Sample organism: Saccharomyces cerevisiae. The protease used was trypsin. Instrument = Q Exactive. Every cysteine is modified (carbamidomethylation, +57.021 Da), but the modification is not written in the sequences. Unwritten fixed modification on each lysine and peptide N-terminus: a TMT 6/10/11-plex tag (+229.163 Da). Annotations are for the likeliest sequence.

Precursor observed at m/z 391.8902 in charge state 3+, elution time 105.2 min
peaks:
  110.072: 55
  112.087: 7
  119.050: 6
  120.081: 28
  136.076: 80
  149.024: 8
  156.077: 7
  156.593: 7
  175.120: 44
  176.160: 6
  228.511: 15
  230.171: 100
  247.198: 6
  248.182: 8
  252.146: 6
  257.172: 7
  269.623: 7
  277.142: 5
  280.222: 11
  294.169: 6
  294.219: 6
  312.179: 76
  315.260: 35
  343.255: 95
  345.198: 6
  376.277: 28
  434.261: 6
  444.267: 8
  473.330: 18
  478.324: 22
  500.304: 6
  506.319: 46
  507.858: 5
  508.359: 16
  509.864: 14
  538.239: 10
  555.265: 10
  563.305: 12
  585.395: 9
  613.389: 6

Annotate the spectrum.
110.072 immonium H; 112.087 immonium R-NH3; 136.076 immonium Y; 156.593 y2++; 175.120 y1; 230.171 cleaved tag; 269.623 y4-NH3++; 294.169 y2-H2O; 312.179 y2; 315.260 a1; 343.255 b1; 478.324 a2; 506.319 b2; 538.239 y4-NH3; 555.265 y4

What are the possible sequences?
LYLQDHR [high, 95%]

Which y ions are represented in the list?
y1, y2 and y4.

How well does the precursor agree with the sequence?
With a calculated m/z of 391.8908, the error comes to -1.5 ppm.

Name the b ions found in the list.
b1 and b2.

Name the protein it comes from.
ARS-binding factor 2, mitochondrial (ABF2, Q02486), residues 52 to 58.